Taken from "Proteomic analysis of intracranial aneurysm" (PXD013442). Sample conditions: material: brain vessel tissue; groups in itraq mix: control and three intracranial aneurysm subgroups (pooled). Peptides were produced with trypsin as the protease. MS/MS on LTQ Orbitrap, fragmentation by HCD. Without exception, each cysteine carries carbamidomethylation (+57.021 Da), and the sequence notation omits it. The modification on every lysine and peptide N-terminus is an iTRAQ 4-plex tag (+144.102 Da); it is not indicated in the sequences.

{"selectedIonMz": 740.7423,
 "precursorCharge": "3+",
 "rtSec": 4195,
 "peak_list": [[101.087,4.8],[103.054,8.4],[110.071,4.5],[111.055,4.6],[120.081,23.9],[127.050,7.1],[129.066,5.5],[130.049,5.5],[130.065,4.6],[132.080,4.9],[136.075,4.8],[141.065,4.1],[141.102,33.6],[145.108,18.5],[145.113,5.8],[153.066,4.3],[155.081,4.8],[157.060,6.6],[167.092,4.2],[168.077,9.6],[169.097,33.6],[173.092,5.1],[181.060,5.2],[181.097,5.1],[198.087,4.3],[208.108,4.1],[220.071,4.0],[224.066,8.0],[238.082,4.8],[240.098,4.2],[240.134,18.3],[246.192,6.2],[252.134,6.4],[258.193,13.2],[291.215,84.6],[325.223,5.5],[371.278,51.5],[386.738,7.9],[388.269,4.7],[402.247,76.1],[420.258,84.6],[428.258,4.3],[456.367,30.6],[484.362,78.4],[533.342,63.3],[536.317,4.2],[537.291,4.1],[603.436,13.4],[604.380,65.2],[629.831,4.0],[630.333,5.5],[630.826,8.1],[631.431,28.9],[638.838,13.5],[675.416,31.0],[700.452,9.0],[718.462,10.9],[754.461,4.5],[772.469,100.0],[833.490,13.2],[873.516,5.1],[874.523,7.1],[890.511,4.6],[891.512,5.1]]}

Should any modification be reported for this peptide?
No reportable modification.

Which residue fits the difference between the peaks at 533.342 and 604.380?
The separation is 71.038, consistent with alanine (A) at residue mass 71.037.

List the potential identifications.
LLLFSDGNSQGATPAAIEK
Probability correct: 0.99

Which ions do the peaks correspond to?
120.08 F immonium; 129.07 internal-GA; 141.10 internal-PA-CO; 145.11 cleaved tag; 155.08 internal-AT-H2O; 169.10 internal-PA; 173.09 internal-AT; 240.13 internal-PAA; 258.19 b1; 291.22 y1; 371.28 b2; 386.74 y6++; 402.25 y2-H2O; 420.26 y2; 428.26 y7-H2O++; 456.37 a3; 484.36 b3; 533.34 y3; 603.44 a4; 604.38 y4; 631.43 b4; 675.42 y5; 700.45 b5-H2O; 718.46 b5; 754.46 y6-H2O; 772.47 y6; 833.49 b6; 873.52 y7; 890.51 b7; 891.51 b7 isotope

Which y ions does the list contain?
y1, y2, y3, y4, y5, y6 and y7.

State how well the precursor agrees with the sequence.
A theoretical m/z of 740.7420 puts the error at +0.4 ppm.